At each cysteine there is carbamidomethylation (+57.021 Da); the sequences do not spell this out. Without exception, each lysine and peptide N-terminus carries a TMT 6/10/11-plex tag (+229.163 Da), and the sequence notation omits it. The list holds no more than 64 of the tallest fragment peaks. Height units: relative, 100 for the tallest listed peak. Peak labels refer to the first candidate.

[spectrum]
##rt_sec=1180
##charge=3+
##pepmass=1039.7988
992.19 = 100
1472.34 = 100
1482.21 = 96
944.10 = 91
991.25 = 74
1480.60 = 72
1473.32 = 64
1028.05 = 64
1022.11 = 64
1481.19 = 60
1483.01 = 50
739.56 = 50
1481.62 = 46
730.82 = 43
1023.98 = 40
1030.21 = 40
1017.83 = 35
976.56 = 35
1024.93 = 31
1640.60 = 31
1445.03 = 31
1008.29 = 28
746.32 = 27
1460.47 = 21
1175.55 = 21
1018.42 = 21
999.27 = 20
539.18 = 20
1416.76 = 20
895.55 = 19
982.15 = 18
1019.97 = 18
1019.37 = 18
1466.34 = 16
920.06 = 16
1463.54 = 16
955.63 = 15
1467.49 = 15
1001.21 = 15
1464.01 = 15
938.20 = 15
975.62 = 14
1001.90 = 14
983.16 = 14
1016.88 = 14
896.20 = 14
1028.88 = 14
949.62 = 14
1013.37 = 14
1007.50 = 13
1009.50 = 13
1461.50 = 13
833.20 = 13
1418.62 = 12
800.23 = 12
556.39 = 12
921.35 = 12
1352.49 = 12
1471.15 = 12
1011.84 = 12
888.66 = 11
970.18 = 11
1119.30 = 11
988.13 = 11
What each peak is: y5-NH3 539.18 | y5 556.39 | b7 746.32 | b8 833.20 | y22++ 955.63 | b23++ 992.19 | y23++ 999.27 | y13-NH3 1175.55 | b15 1352.49 | b34++ 1472.34 | b19 1640.60
Call: GGGGNSSSSGSGSGSGSGSPSTGSSGSSSSPGARR [probable, 90%]
Formula: C113[13C]4H194N43[15N]O56
Intensity explained: 20%
Cleavages seen: 9 of 34
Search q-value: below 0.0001
Protein match: Aspartyl/asparaginyl beta-hydroxylase (Asph, Q8BSY0)
Location: 9-43
Species: Mus musculus
Neutral mass: 3116.375 Da
Residues whose order the peaks leave open: G1-S7, S9-G12, G14-S15, G16-S19, P20-G23, S24-S30, P31-R34

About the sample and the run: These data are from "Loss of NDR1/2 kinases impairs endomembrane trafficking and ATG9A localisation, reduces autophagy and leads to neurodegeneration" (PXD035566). This one is from Mus musculus. Sample conditions: strain: C57BL/6J background; material: hippocampus; time: postnatal day 20; extract: total proteome (phospho-enrichment flow-through), high-pH reversed-phase fraction; tmt mix: 5 control and 5 Ndr1/2 double knockout hippocampi; fraction: high-pH fraction 4. The proteins underwent trypsin digestion. Recorded with CID fragmentation (instrument: Orbitrap Eclipse). The fragment scans are low resolution (about ±0.5 m/z).